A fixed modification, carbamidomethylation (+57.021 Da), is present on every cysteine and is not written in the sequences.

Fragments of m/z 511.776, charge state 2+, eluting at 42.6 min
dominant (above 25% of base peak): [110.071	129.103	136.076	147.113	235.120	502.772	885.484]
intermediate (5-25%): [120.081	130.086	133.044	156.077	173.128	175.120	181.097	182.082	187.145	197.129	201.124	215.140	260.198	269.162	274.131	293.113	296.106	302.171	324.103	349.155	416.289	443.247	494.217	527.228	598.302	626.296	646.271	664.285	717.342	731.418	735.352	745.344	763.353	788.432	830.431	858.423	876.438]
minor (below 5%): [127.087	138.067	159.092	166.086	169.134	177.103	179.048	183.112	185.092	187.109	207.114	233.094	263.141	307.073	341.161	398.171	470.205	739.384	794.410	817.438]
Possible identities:
  HPGWEGVLK | 0.99
Modifications: none
Explained intensity: 60%
Cleavages seen: 7 of 8
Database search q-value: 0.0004
Residues the ladder does not order: W4-E5
Peaks accounted for: imm(H) (110.071), y1-H2O (129.103), y1-NH3 (130.086), y1 (147.113), imm(W) (159.092), b2 (235.120), y2 (260.198), b3-H2O (274.131), PGW internal (341.161), y4 (416.289), y8²⁺ (443.247), PGWE internal (470.205), parent-H2O²⁺ (502.772), PGWEG internal (527.228), PGWEGV internal (626.296), b6-H2O (646.271), b6 (664.285), y6 (731.418), b7-H2O (745.344), b7 (763.353), y7 (788.432), b8-H2O (858.423), b8 (876.438), y8 (885.484)

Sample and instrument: Taxon: Danio rerio. The sample: material: gut; genotype: wild type. Digestion enzyme: trypsin. Instrument used: Orbitrap Exploris 480. Fragmentation used: HCD.